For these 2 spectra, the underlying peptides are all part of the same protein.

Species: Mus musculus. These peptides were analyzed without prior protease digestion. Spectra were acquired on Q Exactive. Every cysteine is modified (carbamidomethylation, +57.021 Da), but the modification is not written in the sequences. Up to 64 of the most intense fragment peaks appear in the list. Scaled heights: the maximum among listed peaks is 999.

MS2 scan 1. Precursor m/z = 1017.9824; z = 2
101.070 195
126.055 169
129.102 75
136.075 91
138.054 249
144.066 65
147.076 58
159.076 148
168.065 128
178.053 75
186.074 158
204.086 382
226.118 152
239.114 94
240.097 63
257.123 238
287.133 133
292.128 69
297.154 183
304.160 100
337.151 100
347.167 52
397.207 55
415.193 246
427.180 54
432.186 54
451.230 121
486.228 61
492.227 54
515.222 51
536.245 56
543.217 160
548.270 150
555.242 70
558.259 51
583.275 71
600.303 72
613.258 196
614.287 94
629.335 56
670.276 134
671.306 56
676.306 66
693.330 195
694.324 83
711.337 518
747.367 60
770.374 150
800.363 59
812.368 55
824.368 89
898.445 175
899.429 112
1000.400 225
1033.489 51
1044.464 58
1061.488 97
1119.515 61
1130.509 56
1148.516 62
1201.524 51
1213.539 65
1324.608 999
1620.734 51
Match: SAQQPQAPPQQYGVQYSAS
Confidence in the match: 99%
Peak labels:
101.07,Imm-Q
136.08,Imm-Y
159.08,b2
287.13,b3
297.15,int PQA
415.19,b4
427.18,y4
451.23,int PPQQ
555.24,y5
614.29,int PPQQY
693.33,b7-H2O
694.32,b7-NH3
711.34,b7
1033.49,b10
1130.51,y10
1324.61,b12
1620.73,y15

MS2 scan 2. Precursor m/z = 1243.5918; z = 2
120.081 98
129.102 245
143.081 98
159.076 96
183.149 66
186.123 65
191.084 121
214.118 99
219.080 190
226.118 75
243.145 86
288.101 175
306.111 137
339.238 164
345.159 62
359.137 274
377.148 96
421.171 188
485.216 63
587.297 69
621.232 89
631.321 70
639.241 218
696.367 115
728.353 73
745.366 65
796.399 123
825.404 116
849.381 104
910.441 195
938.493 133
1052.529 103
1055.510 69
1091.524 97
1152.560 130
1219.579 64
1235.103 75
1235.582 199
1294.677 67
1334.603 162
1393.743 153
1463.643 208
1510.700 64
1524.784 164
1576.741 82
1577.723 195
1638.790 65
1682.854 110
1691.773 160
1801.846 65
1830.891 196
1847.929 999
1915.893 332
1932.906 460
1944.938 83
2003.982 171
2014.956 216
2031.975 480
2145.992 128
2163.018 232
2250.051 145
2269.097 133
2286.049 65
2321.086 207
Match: SMSAFDPLKNQDEINKNVMSAF
Confidence in the match: 99%
Peak labels:
120.08,Imm-F
159.08,int SA
186.12,int NV-CO
191.08,a2
214.12,int NV
219.08,b2
243.15,int KN
288.10,b3-H2O
306.11,b3
339.24,int PLK
345.16,int NVM
359.14,b4-H2O
377.15,b4
421.17,int SAFD
621.23,b6-H2O
639.24,b6
696.37,int PLKNQD
796.40,y7
849.38,b8
910.44,y8
1055.51,y18^2
1091.52,b10
1152.56,y10
1219.58,b11
1334.60,b12
1463.64,b13
1576.74,b14
1801.85,b16-NH3
1830.89,y16-NH3
1847.93,y16
1915.89,b17-NH3
1932.91,b17
1944.94,y17-H2O
2003.98,a18
2014.96,b18-NH3
2031.98,b18
2145.99,b19-NH3
2163.02,b19
2250.05,b20
2321.09,b21

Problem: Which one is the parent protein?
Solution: TFG protein (Tfg, Q9Z1A1).

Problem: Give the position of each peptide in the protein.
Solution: SMSAFDPLKNQDEINKNVMSAF (165-186), SAQQPQAPPQQYGVQYSAS (254-272).

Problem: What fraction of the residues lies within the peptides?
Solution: The sequence coverage is 41 of 397 residues, equal to 10%.